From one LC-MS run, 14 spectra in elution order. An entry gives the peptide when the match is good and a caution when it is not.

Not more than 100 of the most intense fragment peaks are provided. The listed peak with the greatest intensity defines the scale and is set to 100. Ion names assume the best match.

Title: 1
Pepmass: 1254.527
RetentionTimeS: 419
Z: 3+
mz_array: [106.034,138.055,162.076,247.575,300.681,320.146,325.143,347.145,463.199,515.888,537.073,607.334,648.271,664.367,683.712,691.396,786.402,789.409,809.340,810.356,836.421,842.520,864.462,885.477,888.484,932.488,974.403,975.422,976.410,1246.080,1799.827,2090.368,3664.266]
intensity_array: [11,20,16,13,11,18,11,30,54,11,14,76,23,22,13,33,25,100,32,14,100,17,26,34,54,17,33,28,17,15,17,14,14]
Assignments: no assignments
Plausible peptides: unidentified

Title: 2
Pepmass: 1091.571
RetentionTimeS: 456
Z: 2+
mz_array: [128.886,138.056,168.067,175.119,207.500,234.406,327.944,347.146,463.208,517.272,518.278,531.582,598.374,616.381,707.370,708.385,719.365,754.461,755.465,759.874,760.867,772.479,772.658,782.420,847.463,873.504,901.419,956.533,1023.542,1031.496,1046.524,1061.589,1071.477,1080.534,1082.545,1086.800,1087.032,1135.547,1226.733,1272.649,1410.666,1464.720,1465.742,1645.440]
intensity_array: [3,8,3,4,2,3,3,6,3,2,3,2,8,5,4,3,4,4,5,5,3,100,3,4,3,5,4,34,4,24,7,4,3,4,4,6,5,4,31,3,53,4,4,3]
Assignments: 175.12 is y1; 616.38 is y6; 772.48 is y7; 1410.67 is b12; 598.37 is y6-18; 754.46 is y7-18; 755.47 is y7-17; 1465.74 is y13-17; 1082.55 is prec-18^2
Plausible peptides: {"EATRELTSDMIYRGGTLLR": "very weak, 25%"}

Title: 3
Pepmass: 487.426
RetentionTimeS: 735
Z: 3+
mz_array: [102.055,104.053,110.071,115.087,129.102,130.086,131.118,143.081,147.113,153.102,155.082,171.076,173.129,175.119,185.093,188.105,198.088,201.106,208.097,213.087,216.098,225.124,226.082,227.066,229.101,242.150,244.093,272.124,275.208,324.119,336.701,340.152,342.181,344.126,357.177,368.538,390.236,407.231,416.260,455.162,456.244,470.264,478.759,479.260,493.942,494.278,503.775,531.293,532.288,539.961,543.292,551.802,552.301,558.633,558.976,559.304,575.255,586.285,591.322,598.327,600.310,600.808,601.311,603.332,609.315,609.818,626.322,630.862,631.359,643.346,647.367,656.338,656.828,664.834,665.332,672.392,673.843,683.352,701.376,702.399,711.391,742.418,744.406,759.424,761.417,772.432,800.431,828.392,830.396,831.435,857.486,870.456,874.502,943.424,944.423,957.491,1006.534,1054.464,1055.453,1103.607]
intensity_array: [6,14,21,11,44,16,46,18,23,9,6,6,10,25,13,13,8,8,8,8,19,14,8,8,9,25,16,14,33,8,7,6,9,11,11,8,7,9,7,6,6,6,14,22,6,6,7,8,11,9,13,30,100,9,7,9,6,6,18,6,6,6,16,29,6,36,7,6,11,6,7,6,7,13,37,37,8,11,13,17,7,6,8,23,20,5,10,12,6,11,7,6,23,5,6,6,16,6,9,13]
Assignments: no assignments
Plausible peptides: no reliable match

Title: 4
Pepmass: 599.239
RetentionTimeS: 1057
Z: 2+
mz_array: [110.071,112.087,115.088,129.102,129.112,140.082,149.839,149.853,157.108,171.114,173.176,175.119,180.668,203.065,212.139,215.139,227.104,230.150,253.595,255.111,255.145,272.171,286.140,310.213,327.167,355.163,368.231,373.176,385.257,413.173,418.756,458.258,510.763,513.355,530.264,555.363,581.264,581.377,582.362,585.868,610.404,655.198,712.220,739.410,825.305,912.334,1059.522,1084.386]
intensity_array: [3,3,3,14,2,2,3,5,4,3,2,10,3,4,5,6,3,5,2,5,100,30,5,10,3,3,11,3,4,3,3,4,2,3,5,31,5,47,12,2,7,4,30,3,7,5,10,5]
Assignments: no assignments
Plausible peptides: no reliable match

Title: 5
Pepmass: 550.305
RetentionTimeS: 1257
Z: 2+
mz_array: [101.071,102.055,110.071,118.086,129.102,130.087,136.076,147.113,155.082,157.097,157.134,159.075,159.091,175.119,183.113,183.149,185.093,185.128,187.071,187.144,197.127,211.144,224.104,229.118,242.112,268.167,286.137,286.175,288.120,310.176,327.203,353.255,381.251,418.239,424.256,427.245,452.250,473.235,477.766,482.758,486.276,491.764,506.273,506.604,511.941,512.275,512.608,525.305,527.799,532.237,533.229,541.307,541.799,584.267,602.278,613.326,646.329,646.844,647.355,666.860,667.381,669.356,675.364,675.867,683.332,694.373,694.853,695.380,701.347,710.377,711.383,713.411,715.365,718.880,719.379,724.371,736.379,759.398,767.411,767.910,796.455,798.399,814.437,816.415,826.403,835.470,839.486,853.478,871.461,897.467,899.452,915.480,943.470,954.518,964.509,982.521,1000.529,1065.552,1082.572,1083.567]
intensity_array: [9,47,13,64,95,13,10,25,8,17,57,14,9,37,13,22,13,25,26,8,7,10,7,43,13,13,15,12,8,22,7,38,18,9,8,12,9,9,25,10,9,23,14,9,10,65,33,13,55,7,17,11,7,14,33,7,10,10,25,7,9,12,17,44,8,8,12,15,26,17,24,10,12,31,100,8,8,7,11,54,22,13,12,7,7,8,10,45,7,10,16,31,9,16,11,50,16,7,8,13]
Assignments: no assignments
Plausible peptides: unknown

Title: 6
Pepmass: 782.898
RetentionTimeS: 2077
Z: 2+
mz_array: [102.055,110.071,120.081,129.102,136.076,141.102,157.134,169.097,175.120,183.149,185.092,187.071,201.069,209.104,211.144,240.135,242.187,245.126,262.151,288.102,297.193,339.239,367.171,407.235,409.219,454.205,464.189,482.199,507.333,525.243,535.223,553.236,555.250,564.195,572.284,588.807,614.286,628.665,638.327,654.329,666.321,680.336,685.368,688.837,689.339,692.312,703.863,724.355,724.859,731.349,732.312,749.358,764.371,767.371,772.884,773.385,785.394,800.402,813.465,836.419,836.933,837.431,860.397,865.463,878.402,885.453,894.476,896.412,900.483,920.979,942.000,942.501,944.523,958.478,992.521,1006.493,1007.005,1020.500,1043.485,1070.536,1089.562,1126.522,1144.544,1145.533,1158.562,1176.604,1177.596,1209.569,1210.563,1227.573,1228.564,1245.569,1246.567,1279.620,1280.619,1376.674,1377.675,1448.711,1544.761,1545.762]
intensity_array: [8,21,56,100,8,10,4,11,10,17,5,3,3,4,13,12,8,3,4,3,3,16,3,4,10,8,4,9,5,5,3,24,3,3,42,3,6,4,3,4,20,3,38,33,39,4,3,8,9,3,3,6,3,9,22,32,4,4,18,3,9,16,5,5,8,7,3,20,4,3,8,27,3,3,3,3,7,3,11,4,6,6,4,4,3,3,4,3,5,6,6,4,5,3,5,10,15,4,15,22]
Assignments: no assignments
Plausible peptides: no peptide assigned
A peptide near this m/z would explain some peaks: ADGTHAITEFTTPLKPAPCSFEKIYFSR (4+, m/z 782.65): 175.12 is y1; 187.07 is b2; 262.15 is y2; 409.22 is y3; 482.20 is b5; 553.24 is b6; 572.28 is y4; 666.32 is b7; 685.37 is y5; 767.37 is b8; 813.47 is y6; 896.41 is b9; 942.50 is y7; 1043.49 is b10; 1176.60 is y9; 1245.57 is b12; 1279.62 is y10; 1376.67 is y11; 1544.76 is y13

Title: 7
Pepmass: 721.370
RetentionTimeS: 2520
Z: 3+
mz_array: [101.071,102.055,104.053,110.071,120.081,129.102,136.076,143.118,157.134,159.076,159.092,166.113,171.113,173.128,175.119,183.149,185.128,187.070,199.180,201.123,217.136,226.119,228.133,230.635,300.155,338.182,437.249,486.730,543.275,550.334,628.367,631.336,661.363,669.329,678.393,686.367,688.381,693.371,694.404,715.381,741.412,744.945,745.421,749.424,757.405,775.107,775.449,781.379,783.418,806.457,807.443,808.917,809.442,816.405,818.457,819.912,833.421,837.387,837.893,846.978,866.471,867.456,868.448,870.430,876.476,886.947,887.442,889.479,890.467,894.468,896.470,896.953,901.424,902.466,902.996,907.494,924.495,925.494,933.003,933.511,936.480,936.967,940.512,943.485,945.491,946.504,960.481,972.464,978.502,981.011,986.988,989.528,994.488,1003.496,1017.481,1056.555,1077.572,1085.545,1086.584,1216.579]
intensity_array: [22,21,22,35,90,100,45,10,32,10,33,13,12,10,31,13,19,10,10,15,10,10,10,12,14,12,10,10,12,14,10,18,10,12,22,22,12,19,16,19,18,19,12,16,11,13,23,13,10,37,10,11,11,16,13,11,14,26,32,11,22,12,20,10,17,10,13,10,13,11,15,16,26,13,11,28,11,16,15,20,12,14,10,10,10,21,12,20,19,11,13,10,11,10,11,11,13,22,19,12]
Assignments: no assignments
Plausible peptides: unknown

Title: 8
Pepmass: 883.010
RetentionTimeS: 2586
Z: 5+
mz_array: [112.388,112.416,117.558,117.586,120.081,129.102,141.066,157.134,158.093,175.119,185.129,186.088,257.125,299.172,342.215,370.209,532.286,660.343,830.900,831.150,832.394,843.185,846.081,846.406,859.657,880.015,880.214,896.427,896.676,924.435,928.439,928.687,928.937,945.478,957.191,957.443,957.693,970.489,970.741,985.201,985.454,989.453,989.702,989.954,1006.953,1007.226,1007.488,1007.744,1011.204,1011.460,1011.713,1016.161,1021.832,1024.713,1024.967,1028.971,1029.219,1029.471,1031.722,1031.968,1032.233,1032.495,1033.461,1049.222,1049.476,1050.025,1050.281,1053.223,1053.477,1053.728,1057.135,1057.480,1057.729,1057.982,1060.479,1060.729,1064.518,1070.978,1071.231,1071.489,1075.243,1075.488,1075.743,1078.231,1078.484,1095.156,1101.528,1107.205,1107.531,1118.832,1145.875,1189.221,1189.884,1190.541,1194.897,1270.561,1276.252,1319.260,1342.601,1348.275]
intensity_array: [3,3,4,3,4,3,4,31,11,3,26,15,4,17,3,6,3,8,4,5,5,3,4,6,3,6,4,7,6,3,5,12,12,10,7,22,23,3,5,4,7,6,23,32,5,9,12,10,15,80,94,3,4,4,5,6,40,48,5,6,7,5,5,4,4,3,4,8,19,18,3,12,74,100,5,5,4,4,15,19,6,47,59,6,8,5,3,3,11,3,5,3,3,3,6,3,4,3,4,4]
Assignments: no assignments
Plausible peptides: unassigned

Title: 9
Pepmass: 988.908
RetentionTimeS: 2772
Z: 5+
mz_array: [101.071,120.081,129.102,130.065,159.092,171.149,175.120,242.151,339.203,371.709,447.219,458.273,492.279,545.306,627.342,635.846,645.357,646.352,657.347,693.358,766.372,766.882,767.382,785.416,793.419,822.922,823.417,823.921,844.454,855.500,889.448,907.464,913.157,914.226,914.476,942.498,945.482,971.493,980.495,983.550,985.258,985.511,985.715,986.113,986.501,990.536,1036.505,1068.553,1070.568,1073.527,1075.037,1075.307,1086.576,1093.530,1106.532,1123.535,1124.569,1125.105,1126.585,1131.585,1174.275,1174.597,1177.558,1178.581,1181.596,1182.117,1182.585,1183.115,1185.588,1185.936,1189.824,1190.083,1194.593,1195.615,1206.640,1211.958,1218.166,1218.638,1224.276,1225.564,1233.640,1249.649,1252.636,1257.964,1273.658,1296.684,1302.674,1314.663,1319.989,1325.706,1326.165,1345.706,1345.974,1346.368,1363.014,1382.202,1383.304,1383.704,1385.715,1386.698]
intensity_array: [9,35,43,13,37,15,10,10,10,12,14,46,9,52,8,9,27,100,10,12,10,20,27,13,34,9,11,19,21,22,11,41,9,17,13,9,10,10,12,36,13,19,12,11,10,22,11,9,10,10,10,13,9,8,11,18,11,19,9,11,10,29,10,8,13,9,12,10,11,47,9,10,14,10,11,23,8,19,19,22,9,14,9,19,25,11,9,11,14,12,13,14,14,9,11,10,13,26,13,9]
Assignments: no assignments
Plausible peptides: none found

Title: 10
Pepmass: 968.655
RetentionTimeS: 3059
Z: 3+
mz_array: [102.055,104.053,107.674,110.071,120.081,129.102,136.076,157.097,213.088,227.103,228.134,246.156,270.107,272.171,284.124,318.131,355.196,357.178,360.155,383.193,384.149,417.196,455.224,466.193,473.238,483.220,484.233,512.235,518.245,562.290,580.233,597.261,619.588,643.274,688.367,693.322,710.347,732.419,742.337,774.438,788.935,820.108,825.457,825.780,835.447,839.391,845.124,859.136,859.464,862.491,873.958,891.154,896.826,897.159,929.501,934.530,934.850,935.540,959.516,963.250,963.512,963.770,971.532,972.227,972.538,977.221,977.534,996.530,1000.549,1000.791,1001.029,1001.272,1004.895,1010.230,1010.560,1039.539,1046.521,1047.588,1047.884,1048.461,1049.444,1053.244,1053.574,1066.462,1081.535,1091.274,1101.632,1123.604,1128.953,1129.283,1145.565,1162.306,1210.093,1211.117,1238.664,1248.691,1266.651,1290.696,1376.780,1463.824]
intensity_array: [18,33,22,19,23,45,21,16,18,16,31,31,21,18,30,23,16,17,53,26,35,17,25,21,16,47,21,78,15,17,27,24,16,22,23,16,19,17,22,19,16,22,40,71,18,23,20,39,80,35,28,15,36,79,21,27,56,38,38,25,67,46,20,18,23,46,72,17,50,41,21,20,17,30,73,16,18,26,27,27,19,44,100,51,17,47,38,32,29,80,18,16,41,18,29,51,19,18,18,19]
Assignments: no assignments
Plausible peptides: no peptide assigned

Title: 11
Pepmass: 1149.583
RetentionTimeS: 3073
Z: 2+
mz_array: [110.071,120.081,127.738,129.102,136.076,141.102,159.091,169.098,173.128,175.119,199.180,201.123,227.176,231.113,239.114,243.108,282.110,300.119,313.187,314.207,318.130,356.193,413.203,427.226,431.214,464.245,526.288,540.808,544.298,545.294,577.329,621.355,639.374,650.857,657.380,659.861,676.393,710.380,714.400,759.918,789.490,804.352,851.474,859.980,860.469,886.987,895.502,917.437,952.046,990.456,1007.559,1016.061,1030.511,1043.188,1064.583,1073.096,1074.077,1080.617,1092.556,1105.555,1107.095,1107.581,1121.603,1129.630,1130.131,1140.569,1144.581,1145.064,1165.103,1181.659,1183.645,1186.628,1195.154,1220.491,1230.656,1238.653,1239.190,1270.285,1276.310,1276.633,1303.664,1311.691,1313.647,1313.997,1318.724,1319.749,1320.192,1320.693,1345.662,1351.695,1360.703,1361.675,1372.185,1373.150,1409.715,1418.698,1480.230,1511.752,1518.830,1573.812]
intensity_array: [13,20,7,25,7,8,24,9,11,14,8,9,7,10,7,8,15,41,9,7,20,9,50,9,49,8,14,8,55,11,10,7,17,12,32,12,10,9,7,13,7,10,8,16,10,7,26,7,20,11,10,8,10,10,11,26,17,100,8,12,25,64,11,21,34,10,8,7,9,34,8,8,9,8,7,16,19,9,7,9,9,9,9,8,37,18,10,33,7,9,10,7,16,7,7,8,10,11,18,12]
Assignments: no assignments
Plausible peptides: no reliable match

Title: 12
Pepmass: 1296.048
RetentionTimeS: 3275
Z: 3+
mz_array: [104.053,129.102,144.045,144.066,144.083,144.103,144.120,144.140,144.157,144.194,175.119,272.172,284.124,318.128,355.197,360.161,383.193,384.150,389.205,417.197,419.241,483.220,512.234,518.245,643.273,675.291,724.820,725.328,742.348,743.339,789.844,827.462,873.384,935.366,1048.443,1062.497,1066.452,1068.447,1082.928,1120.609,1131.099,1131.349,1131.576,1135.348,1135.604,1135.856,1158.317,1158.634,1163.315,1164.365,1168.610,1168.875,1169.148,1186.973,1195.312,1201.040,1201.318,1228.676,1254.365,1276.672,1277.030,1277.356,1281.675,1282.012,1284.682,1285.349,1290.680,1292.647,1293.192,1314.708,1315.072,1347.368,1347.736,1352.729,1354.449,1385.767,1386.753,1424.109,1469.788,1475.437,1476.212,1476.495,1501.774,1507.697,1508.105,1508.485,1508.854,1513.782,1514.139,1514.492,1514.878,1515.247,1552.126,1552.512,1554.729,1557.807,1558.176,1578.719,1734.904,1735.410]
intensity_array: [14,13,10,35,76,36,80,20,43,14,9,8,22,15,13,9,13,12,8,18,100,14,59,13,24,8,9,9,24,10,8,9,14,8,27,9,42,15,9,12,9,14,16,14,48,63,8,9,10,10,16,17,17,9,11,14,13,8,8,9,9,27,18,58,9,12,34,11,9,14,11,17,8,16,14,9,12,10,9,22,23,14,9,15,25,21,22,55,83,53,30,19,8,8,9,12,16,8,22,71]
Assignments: no assignments
Plausible peptides: no peptide assigned

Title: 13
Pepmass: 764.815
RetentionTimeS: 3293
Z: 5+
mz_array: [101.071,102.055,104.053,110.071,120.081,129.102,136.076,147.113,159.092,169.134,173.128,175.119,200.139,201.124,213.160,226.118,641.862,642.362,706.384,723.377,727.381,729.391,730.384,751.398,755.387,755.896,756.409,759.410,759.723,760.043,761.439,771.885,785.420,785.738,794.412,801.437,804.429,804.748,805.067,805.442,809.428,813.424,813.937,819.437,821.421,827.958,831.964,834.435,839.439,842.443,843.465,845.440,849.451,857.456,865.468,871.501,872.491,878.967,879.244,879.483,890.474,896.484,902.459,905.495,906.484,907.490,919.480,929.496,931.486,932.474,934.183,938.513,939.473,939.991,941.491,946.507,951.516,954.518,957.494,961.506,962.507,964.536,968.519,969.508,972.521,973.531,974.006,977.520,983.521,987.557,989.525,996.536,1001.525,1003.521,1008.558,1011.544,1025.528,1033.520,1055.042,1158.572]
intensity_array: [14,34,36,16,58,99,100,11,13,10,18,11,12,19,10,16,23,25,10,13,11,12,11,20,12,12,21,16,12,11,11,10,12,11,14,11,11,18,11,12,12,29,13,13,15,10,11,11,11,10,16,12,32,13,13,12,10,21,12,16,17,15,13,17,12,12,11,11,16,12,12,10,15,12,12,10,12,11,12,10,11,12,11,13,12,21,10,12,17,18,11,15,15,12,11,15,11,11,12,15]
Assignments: no assignments
Plausible peptides: no confident match

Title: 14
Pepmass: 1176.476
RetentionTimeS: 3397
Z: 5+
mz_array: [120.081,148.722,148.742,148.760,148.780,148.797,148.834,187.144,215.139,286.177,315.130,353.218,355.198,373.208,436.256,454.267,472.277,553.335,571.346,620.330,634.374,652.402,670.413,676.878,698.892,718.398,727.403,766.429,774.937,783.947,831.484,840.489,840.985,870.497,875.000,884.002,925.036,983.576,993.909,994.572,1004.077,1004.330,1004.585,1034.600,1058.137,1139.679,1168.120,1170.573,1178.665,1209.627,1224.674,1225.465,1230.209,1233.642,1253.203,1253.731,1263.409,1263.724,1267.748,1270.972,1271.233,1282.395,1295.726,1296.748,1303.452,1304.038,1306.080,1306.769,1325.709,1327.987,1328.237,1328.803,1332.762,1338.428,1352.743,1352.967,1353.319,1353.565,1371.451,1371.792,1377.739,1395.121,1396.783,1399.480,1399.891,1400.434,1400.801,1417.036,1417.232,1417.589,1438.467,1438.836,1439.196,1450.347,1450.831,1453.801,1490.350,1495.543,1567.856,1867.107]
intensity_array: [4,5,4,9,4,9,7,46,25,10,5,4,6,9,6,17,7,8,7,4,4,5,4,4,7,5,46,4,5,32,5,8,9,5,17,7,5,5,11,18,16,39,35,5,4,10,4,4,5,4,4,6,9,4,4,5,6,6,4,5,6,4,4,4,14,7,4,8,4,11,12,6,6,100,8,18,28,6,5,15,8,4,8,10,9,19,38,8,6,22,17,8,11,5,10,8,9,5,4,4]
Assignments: no assignments
Plausible peptides: unknown

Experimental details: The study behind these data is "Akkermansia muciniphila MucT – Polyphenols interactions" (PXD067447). The sample was prepared from Akkermansia muciniphila ATCC BAA-835. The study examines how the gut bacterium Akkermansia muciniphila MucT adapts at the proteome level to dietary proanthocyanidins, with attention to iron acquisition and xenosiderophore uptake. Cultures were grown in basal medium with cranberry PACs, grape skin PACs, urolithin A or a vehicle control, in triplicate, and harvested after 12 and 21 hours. Conditions of this sample: strain: MucT (ATCC BAA-835); material: cells; medium: basal medium; treatment: vehicle control; time: 12 h. Proteolysis: trypsin. Measured on Orbitrap Exploris 480 (HCD).